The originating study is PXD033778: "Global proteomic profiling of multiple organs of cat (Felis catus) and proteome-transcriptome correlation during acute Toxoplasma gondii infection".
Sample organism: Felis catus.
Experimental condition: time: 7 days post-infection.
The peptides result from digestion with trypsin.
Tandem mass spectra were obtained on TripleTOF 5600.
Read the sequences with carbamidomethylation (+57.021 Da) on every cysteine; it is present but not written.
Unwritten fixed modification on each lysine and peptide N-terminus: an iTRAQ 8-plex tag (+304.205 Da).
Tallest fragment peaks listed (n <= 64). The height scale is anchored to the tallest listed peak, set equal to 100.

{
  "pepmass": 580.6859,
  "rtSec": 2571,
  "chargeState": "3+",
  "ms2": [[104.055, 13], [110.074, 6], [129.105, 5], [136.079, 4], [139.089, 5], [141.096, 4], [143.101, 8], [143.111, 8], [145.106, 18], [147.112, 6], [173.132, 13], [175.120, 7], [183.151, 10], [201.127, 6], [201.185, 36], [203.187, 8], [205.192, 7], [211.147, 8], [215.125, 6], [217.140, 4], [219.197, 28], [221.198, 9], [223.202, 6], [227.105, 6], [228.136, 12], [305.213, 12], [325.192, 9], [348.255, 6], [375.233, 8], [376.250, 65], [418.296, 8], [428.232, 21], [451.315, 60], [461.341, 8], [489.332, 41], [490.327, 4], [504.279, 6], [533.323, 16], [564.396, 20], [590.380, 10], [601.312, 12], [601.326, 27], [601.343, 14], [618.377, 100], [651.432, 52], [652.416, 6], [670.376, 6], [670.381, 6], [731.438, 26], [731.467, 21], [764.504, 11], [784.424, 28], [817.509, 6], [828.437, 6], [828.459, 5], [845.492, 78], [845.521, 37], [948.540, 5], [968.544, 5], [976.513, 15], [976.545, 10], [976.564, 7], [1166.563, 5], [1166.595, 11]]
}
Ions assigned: 104.055 is immonium M, 305.213 is intact tag, 348.255 is a1, 376.250 is b1, 451.315 is y1, 461.341 is a2, 489.332 is b2, 564.396 is y2, 590.380 is a3, 618.377 is b3, 651.432 is y3, 731.467 is b4, 764.504 is y4, 817.509 is a5, 845.492 is b5, 948.540 is a6, 976.545 is b6
Sequence: ALELNMISLK
P(correct): 99%
Elemental formula: C64[13C]14H138N18[15N]2O21S
Cleavages seen: 9 of 9
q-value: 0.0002
From protein: Phosphoserine aminotransferase (PSAT1, A0ABI7Y154)
Organism: Felis catus
Observed mass: 1739.036 Da
Order taken from the database: none